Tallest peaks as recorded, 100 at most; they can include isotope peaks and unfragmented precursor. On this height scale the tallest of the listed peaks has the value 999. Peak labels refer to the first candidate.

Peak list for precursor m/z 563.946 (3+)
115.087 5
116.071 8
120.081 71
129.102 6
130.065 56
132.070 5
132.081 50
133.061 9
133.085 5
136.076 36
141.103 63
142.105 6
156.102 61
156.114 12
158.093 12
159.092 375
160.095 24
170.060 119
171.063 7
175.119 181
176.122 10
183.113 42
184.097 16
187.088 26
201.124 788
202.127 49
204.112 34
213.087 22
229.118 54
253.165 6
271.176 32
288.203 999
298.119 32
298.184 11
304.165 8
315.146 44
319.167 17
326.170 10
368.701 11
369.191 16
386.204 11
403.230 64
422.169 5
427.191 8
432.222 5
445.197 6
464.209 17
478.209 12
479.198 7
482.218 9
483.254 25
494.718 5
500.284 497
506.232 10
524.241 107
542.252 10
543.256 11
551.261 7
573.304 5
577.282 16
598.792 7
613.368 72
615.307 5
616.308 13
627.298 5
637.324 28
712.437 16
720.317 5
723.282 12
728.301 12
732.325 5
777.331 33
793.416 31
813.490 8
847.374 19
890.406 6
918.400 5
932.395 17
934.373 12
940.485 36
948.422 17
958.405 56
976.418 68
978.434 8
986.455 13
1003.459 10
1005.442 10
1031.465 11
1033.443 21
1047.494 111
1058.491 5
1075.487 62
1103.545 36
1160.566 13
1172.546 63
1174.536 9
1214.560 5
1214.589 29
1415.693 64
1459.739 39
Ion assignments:
ion	m/z
immonium F	120.081
immonium Y	136.076
y1-NH3	158.093
immonium W	159.092
immonium W isotope	160.095
y1	175.119
y1 isotope	176.122
a2	201.124
a2 isotope	202.127
b2	229.118
y2-NH3	271.176
y2	288.203
WQ internal	315.146
y5^2+	319.167
y6^2+	368.701
y3	427.191
WQY internal	478.209
y4-H2O	506.232
y4	524.241
b4	543.256
y5	637.324
Ranked matches:
1) DIWQYFTVLPDIR and an aluminium ion in place of three protons (+23.958 Da), position not fixed by the fragments (probable, 90%)
Protein match: GMP synthase [glutamine-hydrolyzing] (guaA, P29727)
Location: 431-443
Organism: Bacillus subtilis

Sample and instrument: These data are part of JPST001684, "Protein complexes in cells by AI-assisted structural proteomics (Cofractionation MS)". This sample is of Bacillus subtilis subsp. subtilis str. 168 origin. Sample details: strain: 168. Proteolytic enzyme: trypsin. The mass spectrometer was Q Exactive.